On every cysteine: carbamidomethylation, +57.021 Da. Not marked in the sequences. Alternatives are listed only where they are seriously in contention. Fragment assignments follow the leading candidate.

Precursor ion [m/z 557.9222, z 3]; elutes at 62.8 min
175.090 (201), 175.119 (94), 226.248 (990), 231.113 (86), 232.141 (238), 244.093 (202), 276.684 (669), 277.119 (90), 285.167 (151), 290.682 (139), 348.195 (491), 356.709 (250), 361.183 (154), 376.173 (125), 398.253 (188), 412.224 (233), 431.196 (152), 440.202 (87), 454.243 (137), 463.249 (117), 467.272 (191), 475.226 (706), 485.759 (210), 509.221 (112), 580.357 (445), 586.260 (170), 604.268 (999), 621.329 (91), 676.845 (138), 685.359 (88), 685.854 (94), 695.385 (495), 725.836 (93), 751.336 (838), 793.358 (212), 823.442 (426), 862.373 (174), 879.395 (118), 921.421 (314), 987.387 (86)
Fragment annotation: [(175.12, "y1 +R"), (232.14, "y2 +G"), (361.18, "y3 +E"), (475.23, "y4 +N"), (604.27, "y5 +E"), (751.34, "y6 +F"), (376.17, "y6++"), (879.40, "y7 +Q"), (440.20, "y7++"), (285.17, "b2 +RQ"), (398.25, "b3 +L"), (793.36, "b6 +S(+79.97)ID"), (921.42, "b7 +Q"), (586.26, "y5-H2O"), (862.37, "y7-NH3"), (431.20, "y7-H2O++"), (467.27, "b4-H3PO4"), (580.36, "b5-H3PO4"), (290.68, "b5-H3PO4++"), (695.39, "b6-H3PO4"), (348.20, "b6-H3PO4++"), (823.44, "b7-H3PO4"), (412.22, "b7-H3PO4++"), (485.76, "b8-H3PO4++"), (244.09, "int. DQ"), (277.12, "int. FE")]
First choice: RQLS(+79.97)IDQFENEGR
Assignment confidence: confident, 99%
PTMs: phosphorylation on S4
Elemental formula: C66H107N22O27P
Calculated mass: 1670.7414 Da
Backbone bonds with an ion: 9 of 12
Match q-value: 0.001
Specificity: one end was not made by the enzyme
Order not fixed by the main ion series: R1-Q2, S4-D6

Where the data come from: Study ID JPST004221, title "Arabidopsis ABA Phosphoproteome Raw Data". Species sampled: Arabidopsis thaliana. Recorded for this sample: strain: Col-0; genotype: wild type; material: root; treatment: abscisic acid (ABA); dose: 50 µM; time: 0 min; extract: phosphopeptide enrichment (HAMMOC). The digestion used trypsin. Instrument: Q Exactive (fragmentation by HCD).